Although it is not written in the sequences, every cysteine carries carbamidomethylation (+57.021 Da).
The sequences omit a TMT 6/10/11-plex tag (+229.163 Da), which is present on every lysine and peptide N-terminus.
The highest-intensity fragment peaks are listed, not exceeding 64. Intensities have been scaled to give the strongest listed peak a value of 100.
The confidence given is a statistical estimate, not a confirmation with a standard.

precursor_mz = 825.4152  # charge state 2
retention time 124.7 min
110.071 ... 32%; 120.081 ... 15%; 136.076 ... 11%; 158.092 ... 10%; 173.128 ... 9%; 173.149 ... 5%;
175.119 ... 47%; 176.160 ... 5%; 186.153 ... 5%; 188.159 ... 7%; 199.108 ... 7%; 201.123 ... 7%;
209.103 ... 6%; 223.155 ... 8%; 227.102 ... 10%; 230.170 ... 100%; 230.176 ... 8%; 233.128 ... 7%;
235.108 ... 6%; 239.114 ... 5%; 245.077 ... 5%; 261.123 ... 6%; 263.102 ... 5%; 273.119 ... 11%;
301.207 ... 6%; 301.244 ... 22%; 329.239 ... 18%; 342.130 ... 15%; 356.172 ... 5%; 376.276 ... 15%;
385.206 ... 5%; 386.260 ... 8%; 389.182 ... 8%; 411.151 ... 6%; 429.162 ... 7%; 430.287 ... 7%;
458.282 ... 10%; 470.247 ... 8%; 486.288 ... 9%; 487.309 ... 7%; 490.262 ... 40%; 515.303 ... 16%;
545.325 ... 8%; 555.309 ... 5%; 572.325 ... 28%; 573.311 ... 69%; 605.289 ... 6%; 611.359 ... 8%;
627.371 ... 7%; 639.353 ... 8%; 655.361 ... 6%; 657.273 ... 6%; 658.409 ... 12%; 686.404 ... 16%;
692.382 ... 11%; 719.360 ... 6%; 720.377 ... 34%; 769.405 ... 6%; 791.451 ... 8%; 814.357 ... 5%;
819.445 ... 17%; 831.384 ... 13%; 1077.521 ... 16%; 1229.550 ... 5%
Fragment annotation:
| m/z | ion |
|---|---|
| 175.119 | y1 +R |
| 490.262 | y4 +SLD |
| 605.289 | y5 +D |
| 831.384 | y7 +PE |
| 1077.521 | y9 +FV |
| 329.239 | b1 +V |
| 458.282 | b2 +E |
| 573.311 | b3 +D |
| 720.377 | b4 +F |
| 819.445 | b5 +V |
| 158.092 | y1-NH3 |
| 273.119 | y2-NH3 |
| 814.357 | y7-NH3 |
| 301.244 | a1 |
| 430.287 | a2 |
| 692.382 | a4 |
| 791.451 | a5 |
| 173.128 | internal SL-CO |
| 199.108 | internal PE-CO |
| 201.123 | internal SL |
| 227.102 | internal PE |
| 235.108 | internal DF-CO |
| 245.077 | internal ED |
| 263.102 | internal DF |
| 342.130 | internal PED |
| 429.162 | internal PEDS |
| 657.273 | internal PEDSLD |
| 120.081 | imm(F) |
| 230.170 | whole tag |
Peptide: VEDFVPEDSLDR (prob. 0.99)
Mods: only the fixed ones | Formula: C69[13C]4H113N16[15N]O26 | Intensity explained: 63% | Cleavages seen: 8 of 11 | Observed mass: 1648.816 Da

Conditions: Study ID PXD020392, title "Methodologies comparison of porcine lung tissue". Sampled organism(s): Sus scrofa domesticus. Cleavage enzyme: trypsin. Instrument used: Orbitrap Fusion Lumos. Fragmentation used: HCD.